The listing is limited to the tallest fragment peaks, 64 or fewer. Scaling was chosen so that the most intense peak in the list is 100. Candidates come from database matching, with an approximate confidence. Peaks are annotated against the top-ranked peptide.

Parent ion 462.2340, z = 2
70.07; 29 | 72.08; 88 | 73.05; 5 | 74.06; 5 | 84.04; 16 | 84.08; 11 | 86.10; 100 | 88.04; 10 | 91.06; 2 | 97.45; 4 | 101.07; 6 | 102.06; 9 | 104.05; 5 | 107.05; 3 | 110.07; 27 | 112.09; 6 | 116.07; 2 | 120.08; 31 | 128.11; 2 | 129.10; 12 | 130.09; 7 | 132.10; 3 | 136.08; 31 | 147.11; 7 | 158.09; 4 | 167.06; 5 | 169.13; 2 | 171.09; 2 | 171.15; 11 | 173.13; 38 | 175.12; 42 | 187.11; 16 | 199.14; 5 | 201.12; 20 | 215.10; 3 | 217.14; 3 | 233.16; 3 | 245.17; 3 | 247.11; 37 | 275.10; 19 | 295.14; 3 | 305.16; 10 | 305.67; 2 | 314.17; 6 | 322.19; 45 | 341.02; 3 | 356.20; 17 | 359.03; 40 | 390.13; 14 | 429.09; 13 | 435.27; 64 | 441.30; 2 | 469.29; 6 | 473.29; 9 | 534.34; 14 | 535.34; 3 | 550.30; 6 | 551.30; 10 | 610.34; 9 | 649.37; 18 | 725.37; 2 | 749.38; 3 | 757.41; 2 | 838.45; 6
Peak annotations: y1 = 175.12, y2 = 322.19, y3 = 435.27, y4 = 534.34, y5 = 649.37, b2 = 275.10, b3 = 390.13, y1-NH3 = 158.09, y2-NH3 = 305.16, a1 = 84.04, a2 = 247.11, int(DV-CO) = 187.11, int(DV) = 215.10, immonium V = 72.08, immonium L/I = 86.10, immonium D = 88.04, immonium Q = 101.07, immonium R-NH3 = 112.09, immonium F = 120.08, immonium Y = 136.08
Candidates:
1) [Gln->pyro-Glu]-QYDVLFR: 0.99
Modifications: cyclisation to pyroglutamate on the N-terminus
Chemical formula: C44H62N10O12
Share of listed intensity explained: 61%
Backbone bonds with an ion: 5 of 6
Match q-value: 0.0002
Taxon: Mus musculus
Measured neutral mass: 922.453 Da

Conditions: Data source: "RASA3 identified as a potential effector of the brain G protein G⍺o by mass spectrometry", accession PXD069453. The sample was taken from Mus musculus. Sample details: material: whole brain lysate immunoprecipitate; treatment: anti-Gαo IP, GTPγS; dose: 100 µM nucleotide; extract: gel plug in-gel tryptic digest. The digestion used trypsin. Acquisition was done on Q Exactive Plus.